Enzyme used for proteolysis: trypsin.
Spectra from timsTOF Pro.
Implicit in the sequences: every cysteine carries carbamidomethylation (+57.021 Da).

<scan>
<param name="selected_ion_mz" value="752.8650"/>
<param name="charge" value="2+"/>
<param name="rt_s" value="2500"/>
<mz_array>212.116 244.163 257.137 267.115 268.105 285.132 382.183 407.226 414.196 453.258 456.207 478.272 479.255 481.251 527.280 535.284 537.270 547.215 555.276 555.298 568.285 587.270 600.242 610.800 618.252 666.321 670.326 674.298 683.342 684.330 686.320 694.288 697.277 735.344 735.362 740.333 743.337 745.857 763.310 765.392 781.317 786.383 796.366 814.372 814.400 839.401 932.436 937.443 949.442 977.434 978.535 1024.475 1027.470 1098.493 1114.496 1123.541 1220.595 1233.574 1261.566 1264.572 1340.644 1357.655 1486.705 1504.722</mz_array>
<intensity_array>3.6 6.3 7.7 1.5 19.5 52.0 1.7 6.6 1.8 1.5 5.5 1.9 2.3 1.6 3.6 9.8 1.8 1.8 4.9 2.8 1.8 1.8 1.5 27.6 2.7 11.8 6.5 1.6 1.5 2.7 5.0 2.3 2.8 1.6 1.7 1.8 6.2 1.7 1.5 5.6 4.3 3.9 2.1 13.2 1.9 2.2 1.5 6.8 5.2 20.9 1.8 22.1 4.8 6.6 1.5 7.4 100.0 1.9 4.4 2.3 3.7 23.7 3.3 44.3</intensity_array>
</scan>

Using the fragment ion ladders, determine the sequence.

The precursor has m/z 752.8650 and charge 2+, which gives a neutral mass of 1503.715 Da.

Starting from water plus a proton (19.018), the y series reads from the C-terminus:
y2 244.163: +225.145 = perhaps K + P (order unknown)
y3 407.226: +163.063 = Y
y4 478.272: +71.046 = A
y5 535.284: +57.012 = G
y6 666.321: +131.037 = M
y7 765.392: +99.071 = V
y9 937.443: +172.051 = perhaps D + G (order unknown)
y10 1024.475: +87.032 = S
y11 1123.541: +99.066 = V
y12 1220.595: +97.054 = P
y13 1357.655: +137.060 = H
Spacing between the final y ion and MH+: 147.07 = F

We read the b series from the N-terminus, starting from a proton (1.007):
b2 285.132: +284.125 = perhaps F + H (order unknown)
b3 382.183: +97.051 = P
b4 481.251: +99.068 = V
b5 568.285: +87.034 = S
b7 740.333: +172.048 = perhaps D + G (order unknown)
b8 839.401: +99.068 = V
b10 1027.470: +188.069 = perhaps G + M, or S + T (order unknown)
b11 1098.493: +71.023 = A
b12 1261.566: +163.073 = Y
Going from the last b ion to the whole peptide (MH+ minus water): 225.15 = perhaps K + P (order unknown)

From these steps alone: FHPVS[172.048]VMGAY[225.145].

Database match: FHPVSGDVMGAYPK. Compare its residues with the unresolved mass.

The gap of 172.048 is GD, calculated 172.048.
The gap of 225.145 is PK, calculated 225.148.
Peptide mass: 1503.718 Da (calculated).

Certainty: very high
Annotated peaks: y2 (244.163) | y3 (407.226) | y4 (478.272) | y5 (535.284) | y6 (666.321) | y7 (765.392) | y9 (937.443) | y10 (1024.475) | y11 (1123.541) | y12 (1220.595) | y12(2+) (610.800) | y13 (1357.655) | b2 (285.132) | b3 (382.183) | b4 (481.251) | b5 (568.285) | b7 (740.333) | b8 (839.401) | b10 (1027.470) | b11 (1098.493) | b12 (1261.566) | y13-NH3 (1340.644) | y13-H2O(2+) (670.326) | a2 (257.137) | a4 (453.258) | a12 (1233.574) | prec (1504.722) | int. PVSGD (456.207) | int. PVSGDV (555.276)